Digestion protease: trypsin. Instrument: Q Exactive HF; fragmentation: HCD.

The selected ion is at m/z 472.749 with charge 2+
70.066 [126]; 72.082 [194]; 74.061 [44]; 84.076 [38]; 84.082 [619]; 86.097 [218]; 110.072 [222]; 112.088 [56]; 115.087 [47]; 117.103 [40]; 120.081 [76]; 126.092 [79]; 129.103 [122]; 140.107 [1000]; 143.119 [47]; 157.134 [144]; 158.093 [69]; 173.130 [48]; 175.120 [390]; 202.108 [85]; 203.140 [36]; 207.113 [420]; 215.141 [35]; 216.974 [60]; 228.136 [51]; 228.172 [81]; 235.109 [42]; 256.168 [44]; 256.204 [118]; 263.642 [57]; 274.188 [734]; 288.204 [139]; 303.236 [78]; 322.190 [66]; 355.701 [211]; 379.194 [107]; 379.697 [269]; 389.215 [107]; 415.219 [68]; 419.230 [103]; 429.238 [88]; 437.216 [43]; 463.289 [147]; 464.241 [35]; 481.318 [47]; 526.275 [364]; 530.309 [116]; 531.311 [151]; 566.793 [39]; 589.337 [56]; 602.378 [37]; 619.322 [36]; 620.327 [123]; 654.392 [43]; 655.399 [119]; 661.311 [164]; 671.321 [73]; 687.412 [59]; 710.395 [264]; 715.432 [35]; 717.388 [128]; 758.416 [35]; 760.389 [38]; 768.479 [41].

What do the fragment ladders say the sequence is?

Taking the precursor at m/z 472.749 with its charge of 2+, we get a neutral mass of 943.483 Da.

Start at 19.018 (water plus a proton) and follow the y series from the C-terminus:
y1 175.120: +156.102 = R
y2 274.188: +99.068 = V
y3 389.215: +115.027 = D
y4 526.275: +137.060 = H
y? 710.395: +184.120 = maybe A + L/I; order not shown
Step from the last y ion to MH+: 234.10 = maybe A + Y, or F + S, or H + P; order not shown

b series (read from the N-terminus; start 1.007, a proton):
b2 235.109: +234.102 = maybe A + Y, or F + S, or H + P; order not shown
b? 419.230: +184.121 = maybe A + L/I; order not shown
b? 671.321: +252.091 = maybe D + H; order not shown
Step from the last b ion to MH+ less water: 255.16 = maybe R + V; order not shown

Partial sequence: {234.102}{184.121}HDVR.

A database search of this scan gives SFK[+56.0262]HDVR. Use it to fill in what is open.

Gap 234.102 -> SF (234.100)
Gap 184.121 -> K[+56.0262] (184.121)
Calculated mass 943.488 Da; observed 943.483 Da.

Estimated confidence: strong, 90%
Identified fragments:
y1+: 175.120
y2+: 274.188
y3+: 389.215
y4+: 526.275
y4++: 263.642
y5+: 710.395
y5++: 355.701
y6++: 429.238
b2+: 235.109
b3+: 419.230
b5+: 671.321
y1-NH3+: 158.093
a2+: 207.113
p-NH3++: 464.241
internal K[+56.0262]HD: 437.216
imm V: 72.082
imm H: 110.072
imm R-NH3: 112.088
imm F: 120.081